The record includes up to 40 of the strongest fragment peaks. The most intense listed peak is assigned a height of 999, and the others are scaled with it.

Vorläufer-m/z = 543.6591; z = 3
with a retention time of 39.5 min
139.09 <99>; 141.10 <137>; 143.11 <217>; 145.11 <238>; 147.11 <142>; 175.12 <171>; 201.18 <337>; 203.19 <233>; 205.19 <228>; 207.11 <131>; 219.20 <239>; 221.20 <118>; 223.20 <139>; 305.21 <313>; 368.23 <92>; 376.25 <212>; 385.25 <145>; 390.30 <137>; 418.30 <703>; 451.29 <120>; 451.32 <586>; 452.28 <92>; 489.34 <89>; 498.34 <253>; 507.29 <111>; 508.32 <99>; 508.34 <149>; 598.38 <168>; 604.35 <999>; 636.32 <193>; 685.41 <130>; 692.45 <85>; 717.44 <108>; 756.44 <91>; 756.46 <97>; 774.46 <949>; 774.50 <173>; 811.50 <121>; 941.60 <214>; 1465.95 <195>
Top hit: (itraq8)-IADLGVASFK(itraq8) (almost certain, 99%)
Modified residues: an iTRAQ 8-plex tag on the N-terminus and an iTRAQ 8-plex tag on K10
Error: -12.5 ppm
Cleavages seen: 9 of 9
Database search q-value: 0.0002
Taxon: Felis catus
Observed mass: 1627.955 Da
Residues whose order the peaks leave open: none
Ion assignments:
- y1, 451.32
- y2, 598.38
- y3, 685.41
- y4, 756.46
- b1, 418.30
- b2, 489.34
- b3, 604.35
- b4, 717.44
- b5, 774.46
- a1, 390.30
- tag ion, 305.21

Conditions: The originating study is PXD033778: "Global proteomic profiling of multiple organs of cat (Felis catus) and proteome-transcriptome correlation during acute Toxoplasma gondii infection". Sample species: Felis catus. Cats were orally infected with Toxoplasma gondii PRU cysts or given PBS, and six organs were harvested on day 7 post-infection. iTRAQ 8-plex proteomics compared infected and control cats in each organ. Experimental condition: time: 7 days post-infection. The protein sample was treated with trypsin for digestion. What were the spectra measured on? TripleTOF 5600.